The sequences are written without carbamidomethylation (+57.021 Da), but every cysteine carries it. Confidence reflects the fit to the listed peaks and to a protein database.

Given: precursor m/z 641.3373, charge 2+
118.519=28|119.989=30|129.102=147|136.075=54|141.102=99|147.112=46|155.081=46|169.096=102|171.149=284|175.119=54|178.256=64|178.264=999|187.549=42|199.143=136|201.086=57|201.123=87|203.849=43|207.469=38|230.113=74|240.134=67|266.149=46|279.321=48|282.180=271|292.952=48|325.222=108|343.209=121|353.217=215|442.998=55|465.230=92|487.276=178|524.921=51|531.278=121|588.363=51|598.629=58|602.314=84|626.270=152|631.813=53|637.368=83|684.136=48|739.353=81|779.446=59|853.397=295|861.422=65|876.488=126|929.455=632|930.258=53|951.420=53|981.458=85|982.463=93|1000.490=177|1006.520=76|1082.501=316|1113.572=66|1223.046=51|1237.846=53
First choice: APLAPTEAPDTAK, near certain, 99%
Mods: none
Molecular formula: C56H92N14O20
Theoretical neutral mass: 1280.6612 Da
Precursor error: -0.9 ppm
Bond coverage: 6 of 12
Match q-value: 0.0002
Order taken from the database: A1-P2, P5-E7, P9-A12
Assigned peaks: 147.112 (y1), 531.278 (y5), 602.314 (y6), 929.455 (y9), 465.230 (y9^2), 1000.490 (y10), 1113.572 (y11), 169.096 (b2), 282.180 (b3), 353.217 (b4), 129.102 (y1-H2O), 201.123 (y2-NH3), 141.102 (a2), 325.222 (a4)

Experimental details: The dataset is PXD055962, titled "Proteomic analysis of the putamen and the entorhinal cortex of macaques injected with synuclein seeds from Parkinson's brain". Experimental condition: organism: Papio (baboon). The peptides result from digestion with trypsin. Mass spectrometer Orbitrap Fusion Lumos, fragmentation HCD.